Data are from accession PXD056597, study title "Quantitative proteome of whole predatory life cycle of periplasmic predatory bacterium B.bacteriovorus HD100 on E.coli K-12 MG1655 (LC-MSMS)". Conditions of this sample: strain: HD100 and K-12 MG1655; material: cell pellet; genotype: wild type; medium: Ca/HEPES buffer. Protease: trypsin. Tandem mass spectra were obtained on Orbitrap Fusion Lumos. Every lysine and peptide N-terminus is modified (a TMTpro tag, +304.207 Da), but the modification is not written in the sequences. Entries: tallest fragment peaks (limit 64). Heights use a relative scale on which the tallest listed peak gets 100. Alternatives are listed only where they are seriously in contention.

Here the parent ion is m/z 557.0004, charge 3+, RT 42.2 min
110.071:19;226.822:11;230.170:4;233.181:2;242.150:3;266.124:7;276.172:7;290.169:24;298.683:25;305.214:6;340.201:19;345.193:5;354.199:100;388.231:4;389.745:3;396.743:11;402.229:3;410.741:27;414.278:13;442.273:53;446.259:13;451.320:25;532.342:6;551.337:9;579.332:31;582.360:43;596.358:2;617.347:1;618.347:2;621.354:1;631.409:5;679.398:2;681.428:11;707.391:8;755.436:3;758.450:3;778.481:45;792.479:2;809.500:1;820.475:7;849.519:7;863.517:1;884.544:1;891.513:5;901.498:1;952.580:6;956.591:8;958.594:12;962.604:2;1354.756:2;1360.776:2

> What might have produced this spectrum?
HHQLAPVMK, 99%

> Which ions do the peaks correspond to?
354.199 = b(3)++, 442.273 = b(1), 778.481 = y(4), 582.360 = y(2), 579.332 = b(2), 410.741 = b(4)++, 451.320 = y(1), 290.169 = b(2)++, 110.071 = imm(H), 446.259 = b(5)++, 414.278 = a(1), 681.428 = y(3), 551.337 = a(2), 707.391 = b(3), 849.519 = y(5), 820.475 = b(4), 266.124 = HQ internal, 305.214 = tag ion, 345.193 = b(3)-H2O++, 891.513 = b(5), 389.745 = y(4)++, 402.229 = b(4)-NH3++, 242.150 = QL internal, 792.479 = a(4), 962.604 = y(6), 679.398 = a(3), 863.517 = a(5)